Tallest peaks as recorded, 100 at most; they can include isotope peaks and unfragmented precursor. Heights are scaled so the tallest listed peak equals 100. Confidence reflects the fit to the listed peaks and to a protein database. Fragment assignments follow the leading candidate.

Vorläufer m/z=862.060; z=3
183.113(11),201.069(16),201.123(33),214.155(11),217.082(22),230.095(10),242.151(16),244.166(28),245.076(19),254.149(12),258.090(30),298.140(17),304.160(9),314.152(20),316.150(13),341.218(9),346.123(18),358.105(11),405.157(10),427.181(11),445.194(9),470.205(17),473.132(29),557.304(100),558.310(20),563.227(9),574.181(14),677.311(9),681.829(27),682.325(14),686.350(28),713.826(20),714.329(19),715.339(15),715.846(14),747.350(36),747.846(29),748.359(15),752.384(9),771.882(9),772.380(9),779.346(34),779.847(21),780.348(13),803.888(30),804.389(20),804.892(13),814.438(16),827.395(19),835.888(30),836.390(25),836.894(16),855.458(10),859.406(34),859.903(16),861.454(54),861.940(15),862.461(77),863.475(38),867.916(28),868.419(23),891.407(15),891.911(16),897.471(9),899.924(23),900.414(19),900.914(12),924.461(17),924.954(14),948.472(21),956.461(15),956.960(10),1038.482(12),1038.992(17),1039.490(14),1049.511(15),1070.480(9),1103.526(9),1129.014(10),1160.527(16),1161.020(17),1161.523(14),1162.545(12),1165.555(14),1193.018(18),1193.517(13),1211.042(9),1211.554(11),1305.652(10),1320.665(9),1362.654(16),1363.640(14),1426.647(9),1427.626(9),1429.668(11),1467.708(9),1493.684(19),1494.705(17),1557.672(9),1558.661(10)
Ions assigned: y(2) +ER at 304.160 | y(5) +PGV at 557.304 | y(6) +E at 686.350 | y(7) +K at 814.438 | y(10) +GFM(ox) at 1165.555 | y(13) +GGM(ox) at 1426.647 | y(13)++ at 713.826 | y(14) +M at 1557.672 | y(14)++ at 779.346 | y(15)++ +I at 835.888 | y(16)++ +Q at 899.924 | y(17)++ +I at 956.461 | y(18)++ +C(nem) at 1070.480 | b(2) +VT at 201.123 | b(3) +D at 316.150 | b(4) +E at 445.194 | y(13)-CH4SO at 1362.654 | y(13)-CH4SO++ at 681.829 | y(14)-CH4SO at 1493.684 | y(14)-CH4SO++ at 747.350 | y(15)-CH4SO++ at 803.888 | y(16)-CH4SO++ at 867.916 | y(16)-NH3++ at 891.407 | y(17)-CH4SO++ at 924.461 | b(2)-H2O at 183.113 | b(3)-H2O at 298.140 | b(4)-H2O at 427.181 | internal PGV at 254.149 | internal TDE at 346.123 | internal C(nem)IQ at 470.205 | internal DEC(nem) at 473.132 | internal TDEC(nem) at 574.181 | y(5) iso1 at 558.310 | y(13)-CH4SO++ iso1 at 682.325 | y(13)++ iso1 at 714.329 | y(14)-CH4SO++ iso1 at 747.846 | y(14)++ iso1 at 779.847 | y(14)++ iso2 at 780.348 | y(15)-CH4SO++ iso1 at 804.389 | y(15)-CH4SO++ iso2 at 804.892 | y(15)++ iso1 at 836.390 | y(15)++ iso2 at 836.894 | y(16)-CH4SO++ iso1 at 868.419 | y(16)-NH3++ iso1 at 891.911 | y(17)++ iso1 at 956.960
Top candidate: VTDEC(nem)IQIMGGM(ox)GFM(ox)KEPGVER (98%)
PTMs: N-ethylmaleimide on C5, oxidation on M12 and oxidation on M15
Elemental formula: C108H174N28O37S4
Calculated monoisotopic mass: 2583.1478 Da
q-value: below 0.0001
From protein: Very long-chain specific acyl-CoA dehydrogenase, mitochondrial (Acadvl, P45953)
Order not shown by the fragments: V1-T2, G10-M12, G13-M15, P18-V20, E21-R22

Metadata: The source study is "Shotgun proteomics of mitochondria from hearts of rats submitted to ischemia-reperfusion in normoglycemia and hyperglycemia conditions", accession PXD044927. The sample was sourced from Rattus norvegicus. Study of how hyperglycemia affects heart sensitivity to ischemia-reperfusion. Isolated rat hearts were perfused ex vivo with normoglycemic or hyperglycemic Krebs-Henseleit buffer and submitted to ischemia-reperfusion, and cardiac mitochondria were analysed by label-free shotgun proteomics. Proteolysis: trypsin. The peptides were measured on Q Exactive HF.